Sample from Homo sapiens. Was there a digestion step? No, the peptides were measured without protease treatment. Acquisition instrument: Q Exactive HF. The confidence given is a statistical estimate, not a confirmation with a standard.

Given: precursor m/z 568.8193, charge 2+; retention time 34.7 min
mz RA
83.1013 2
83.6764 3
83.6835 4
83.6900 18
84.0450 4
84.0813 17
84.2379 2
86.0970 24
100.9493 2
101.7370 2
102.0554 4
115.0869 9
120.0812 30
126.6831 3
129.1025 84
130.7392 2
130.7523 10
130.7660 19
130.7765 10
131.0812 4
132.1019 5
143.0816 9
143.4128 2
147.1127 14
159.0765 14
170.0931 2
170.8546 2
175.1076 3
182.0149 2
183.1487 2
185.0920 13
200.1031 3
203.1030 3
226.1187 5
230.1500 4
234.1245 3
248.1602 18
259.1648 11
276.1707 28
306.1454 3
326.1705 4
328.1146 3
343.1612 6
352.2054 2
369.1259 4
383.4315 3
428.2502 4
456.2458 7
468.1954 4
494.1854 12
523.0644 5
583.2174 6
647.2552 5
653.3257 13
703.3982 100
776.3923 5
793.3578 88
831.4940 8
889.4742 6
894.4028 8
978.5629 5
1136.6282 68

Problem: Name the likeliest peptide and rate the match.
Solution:
* SAFKPSSAITK, 99%

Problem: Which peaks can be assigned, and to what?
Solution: 84.08 immonium K-NH3, 86.10 immonium L/I, 120.08 immonium F, 129.10 y1-H2O, 131.08 a2, 147.11 y1, 159.08 b2, 230.15 y2-H2O, 248.16 y2, 306.15 b3, 343.16 internal PSSA, 352.21 y7++, 456.25 internal PSSAI, 703.40 y7, 776.39 b8, 831.49 y8, 889.47 b9, 978.56 y9, 1136.63 p

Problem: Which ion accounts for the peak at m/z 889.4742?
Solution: The ion at m/z 889.4742 is b9, corresponding to the first 9 residues (SAFKPSSAI), charge 1+.

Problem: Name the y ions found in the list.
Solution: y1, y2, y7, y8 and y9.

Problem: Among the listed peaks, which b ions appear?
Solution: b2, b3, b8 and b9.